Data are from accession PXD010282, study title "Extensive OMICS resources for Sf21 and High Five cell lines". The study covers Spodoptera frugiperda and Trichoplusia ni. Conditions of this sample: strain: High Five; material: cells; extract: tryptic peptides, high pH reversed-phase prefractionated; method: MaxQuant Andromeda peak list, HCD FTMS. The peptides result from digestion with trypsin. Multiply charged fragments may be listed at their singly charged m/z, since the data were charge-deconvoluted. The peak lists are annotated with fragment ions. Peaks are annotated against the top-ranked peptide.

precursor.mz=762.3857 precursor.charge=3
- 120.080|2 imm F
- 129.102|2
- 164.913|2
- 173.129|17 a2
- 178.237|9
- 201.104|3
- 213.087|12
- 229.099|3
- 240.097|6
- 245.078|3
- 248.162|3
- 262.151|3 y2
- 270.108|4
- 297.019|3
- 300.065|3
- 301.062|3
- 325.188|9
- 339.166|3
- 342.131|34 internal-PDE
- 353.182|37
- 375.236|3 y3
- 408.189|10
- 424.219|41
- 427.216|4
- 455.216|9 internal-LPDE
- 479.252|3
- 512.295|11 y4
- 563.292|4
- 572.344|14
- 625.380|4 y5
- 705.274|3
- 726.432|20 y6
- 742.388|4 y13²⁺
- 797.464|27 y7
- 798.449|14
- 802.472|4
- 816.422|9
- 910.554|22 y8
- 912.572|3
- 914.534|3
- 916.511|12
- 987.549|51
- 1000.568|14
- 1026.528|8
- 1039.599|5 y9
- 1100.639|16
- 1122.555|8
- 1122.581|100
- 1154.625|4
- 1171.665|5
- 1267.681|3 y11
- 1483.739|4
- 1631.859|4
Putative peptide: SLPDEIFSENNELATLHISR
Confidence in the match: confident
Also possible: none in contention
Modified residues: none
Formula: C99H157N27O35
Precursor error: +0.8 ppm
Cleavages seen: 10 of 19
Protein: Protein artichoke (LOC113496318, A0A7E5VSG8)
Protein positions: 255-274
Species: Trichoplusia ni